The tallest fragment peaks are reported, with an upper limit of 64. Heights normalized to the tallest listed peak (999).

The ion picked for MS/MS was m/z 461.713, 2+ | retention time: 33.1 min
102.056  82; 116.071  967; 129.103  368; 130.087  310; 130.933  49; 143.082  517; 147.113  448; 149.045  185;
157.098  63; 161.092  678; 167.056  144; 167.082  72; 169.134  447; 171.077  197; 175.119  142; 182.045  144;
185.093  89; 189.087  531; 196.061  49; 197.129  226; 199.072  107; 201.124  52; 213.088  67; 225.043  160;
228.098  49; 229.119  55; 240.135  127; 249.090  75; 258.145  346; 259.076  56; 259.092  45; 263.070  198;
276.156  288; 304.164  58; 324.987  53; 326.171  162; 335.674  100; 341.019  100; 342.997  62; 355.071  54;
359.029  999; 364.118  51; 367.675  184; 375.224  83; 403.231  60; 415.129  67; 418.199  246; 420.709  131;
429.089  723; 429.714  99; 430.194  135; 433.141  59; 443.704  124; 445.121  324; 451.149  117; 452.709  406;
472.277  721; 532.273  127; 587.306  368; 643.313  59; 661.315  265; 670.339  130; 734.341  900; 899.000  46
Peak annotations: 147.113 = y1, 276.156 = y2, 375.224 = y3, 472.277 = y4, 587.306 = y5, 734.341 = y6, 367.675 = y6^2, 418.199 = y7^2, 189.087 = b2, 451.149 = b4, 129.103 = y1-H2O, 130.087 = y1-NH3, 258.145 = y2-H2O, 670.339 = y6-CH4SO, 335.674 = y6-CH4SO^2, 171.077 = b2-H2O, 433.141 = b4-H2O, 161.092 = a2, 429.714 = prec-CH4SO^2, 452.709 = prec-H2O^2, 169.134 = int. PV-CO, 185.093 = int. DP-CO, 197.129 = int. PV, 201.124 = int. VE-CO, 213.088 = int. DP, 229.119 = int. VE, 249.090 = int. TM[+15.9949], 263.070 = int. M[+15.9949]D, 326.171 = int. PVE, 364.118 = int. TM[+15.9949]D, 102.056 = imm E
Leading candidate: STM[+15.9949]DPVEK, probability 99%
Calculated mass: 921.4113 Da
Cleavages seen: 7 of 7
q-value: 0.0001
Measured neutral mass: 921.411 Da
Order not fixed by the main ion series: none

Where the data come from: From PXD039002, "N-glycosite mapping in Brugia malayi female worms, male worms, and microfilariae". Sample species: Brugia malayi. Sample details: material: whole worms; time: adult male; treatment: PNGase F deglycosylation in 18O water; extract: total tryptic peptides (no enrichment). Proteolytic enzyme: trypsin. The instrument used was Q Exactive.